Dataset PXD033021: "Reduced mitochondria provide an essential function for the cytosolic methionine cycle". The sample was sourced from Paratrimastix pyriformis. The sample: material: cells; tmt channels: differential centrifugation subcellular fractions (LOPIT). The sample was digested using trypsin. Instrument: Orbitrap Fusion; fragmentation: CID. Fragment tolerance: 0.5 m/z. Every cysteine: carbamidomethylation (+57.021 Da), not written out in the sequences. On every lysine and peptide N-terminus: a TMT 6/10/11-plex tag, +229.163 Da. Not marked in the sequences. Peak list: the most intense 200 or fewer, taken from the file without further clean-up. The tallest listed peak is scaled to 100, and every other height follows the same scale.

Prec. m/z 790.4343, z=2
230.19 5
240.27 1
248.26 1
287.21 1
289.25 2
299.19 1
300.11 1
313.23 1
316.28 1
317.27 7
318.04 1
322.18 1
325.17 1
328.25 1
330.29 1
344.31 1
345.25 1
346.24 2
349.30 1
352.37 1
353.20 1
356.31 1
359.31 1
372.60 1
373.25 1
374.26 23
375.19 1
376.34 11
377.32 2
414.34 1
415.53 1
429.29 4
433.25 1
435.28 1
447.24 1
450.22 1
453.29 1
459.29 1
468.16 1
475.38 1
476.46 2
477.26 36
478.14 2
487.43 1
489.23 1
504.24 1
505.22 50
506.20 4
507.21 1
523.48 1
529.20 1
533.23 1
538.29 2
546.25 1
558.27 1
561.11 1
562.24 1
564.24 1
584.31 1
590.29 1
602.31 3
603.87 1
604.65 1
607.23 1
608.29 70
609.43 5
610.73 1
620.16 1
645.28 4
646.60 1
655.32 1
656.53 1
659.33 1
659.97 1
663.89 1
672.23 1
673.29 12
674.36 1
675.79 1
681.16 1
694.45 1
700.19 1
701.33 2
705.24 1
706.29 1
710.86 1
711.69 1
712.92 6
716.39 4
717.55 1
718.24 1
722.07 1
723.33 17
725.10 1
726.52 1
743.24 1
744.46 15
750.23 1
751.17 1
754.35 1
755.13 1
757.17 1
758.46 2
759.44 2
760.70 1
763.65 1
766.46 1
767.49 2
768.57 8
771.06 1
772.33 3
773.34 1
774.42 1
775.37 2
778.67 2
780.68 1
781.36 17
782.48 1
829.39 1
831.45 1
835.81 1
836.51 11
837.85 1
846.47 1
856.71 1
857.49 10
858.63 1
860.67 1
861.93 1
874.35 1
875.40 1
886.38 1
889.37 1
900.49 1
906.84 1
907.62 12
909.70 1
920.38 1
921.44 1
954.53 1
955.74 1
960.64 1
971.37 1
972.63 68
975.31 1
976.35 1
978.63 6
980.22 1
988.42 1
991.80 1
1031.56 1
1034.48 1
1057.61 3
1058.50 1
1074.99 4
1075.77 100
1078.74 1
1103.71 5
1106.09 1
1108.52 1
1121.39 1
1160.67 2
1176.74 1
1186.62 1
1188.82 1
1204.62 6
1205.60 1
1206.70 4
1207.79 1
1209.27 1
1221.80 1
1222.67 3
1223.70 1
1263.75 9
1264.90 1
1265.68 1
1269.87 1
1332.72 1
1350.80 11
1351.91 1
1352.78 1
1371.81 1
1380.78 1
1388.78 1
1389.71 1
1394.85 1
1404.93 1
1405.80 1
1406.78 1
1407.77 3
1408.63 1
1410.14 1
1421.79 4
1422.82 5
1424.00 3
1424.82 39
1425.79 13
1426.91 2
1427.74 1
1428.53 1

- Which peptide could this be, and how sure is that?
  SGMPAALDMTK
Confidence in the match: 0.99
Close rivals: n/a

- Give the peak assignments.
  y1 376.34 | y3 608.29 | y4 723.33 | y5 836.51 | y6 907.62 | y7 978.63 | y8 1075.77 | y9 1206.70 | y10 1263.75 | b1 317.27 | b2 374.26 | b3 505.22 | b4 602.31 | b5 673.29 | b6 744.46 | b7 857.49 | b8 972.63 | b9 1103.71 | b10 1204.62 | y8-H2O 1057.61 | a1 289.25 | a2 346.24 | a6 716.39 | a3 or y2 477.26 | p-H2O²⁺ 781.36 | b2 M+1 375.19 | y1 M+1 377.32 | b3 M+1 506.20 | y3 M+1 609.43 | b5 M+1 674.36 | b7 M+1 858.63 | y8-H2O M+1 1058.50 | b10 M+1 1205.60 | y9 M+1 1207.79 | y10 M+1 1264.90